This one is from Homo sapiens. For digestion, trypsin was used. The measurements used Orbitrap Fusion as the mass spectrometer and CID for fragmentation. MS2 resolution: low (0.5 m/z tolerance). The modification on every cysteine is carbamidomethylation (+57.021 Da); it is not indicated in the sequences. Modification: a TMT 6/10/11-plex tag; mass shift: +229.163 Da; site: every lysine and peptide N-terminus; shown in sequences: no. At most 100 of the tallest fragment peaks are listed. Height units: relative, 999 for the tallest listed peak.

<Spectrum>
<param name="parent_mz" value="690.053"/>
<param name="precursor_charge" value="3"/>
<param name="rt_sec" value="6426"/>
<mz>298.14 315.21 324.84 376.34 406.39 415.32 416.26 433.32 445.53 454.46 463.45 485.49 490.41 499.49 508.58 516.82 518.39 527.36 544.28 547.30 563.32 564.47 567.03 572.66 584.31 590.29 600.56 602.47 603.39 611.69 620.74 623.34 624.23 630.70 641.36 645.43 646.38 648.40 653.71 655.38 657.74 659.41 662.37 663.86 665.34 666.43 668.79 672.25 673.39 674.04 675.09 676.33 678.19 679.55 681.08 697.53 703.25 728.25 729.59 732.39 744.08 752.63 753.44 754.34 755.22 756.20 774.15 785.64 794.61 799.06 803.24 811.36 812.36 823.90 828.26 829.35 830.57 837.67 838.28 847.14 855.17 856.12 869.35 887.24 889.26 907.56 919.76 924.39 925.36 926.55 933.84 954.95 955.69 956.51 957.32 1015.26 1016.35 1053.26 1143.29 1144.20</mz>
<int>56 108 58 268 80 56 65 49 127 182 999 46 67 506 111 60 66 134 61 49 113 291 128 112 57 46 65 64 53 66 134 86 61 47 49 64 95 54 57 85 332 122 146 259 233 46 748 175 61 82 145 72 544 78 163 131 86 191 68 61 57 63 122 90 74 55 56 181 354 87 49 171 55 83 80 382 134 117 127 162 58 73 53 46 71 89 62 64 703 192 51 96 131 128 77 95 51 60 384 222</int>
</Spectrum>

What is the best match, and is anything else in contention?
NTVLATWQPYTTSK
Posterior probability: 99%
Lower-ranked matches: none

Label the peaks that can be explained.
y1 at 376.34, y2 or y6^2 at 463.45, b7-18^2 at 499.49, b7^2 at 508.58, y7^2 at 527.36, b3 at 544.28, y3-17 at 547.30, b8-18^2 at 563.32, y3 at 564.47, b8^2 at 572.66, b9^2 or y8^2 at 620.74, y4 at 665.34, y4 13C at 666.43, b5 at 728.25, b12-18^2 at 794.61, y5-17 or b6-18 at 811.36, y5 at 828.26, b6 at 829.35, b13^2 at 847.14, y6-18 at 907.56, y6 at 925.36, y6 13C at 926.55

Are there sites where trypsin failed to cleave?
The peptide contains none.